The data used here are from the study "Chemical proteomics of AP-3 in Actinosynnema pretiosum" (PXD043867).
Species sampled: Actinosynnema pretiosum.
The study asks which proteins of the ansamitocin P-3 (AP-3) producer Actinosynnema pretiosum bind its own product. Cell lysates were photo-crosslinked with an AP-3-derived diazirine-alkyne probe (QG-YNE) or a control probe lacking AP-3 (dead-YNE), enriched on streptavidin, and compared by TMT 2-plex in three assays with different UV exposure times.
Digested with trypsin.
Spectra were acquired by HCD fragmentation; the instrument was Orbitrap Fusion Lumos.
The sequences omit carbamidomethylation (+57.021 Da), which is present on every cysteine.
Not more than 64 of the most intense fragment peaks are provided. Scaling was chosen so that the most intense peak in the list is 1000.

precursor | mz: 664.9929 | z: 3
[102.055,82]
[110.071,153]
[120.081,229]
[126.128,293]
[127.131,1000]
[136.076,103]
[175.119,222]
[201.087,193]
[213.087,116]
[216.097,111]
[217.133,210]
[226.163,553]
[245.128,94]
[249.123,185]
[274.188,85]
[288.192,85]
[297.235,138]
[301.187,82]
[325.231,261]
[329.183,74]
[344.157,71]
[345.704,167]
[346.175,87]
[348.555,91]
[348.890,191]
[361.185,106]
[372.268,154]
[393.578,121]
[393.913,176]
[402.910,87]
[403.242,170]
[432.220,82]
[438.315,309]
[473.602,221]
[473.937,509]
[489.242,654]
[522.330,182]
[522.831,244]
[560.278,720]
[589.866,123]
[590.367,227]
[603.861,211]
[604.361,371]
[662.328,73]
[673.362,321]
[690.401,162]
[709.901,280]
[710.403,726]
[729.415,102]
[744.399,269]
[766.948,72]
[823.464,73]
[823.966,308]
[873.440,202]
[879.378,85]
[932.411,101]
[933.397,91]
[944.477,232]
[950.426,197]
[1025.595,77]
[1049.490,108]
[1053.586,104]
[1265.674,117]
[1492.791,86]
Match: TGGLFSNSDAVAEALAGAGER
Confidence: 99%
Also possible: n/a
Modified residues: none | Precursor error: +1.0 ppm | Backbone bonds with an ion: 13 of 20 | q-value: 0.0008 | From protein: Probable cytosol aminopeptidase (pepA, A0AA45LBZ0) | Species: Actinosynnema pretiosum
Explained peaks:
immonium E 102.055
immonium F 120.081
y1 175.119
b3 216.097
y5(2+) 245.128
a4 301.187
b4 329.183
y3-17 344.157
y3 361.185
y4 432.220
y5 489.242
y6 560.278
y7 673.362
y8 744.399
y9 873.440
b9 879.378
b10-18 932.411
b10-17 933.397
y10 944.477
b10 950.426
b11 1049.490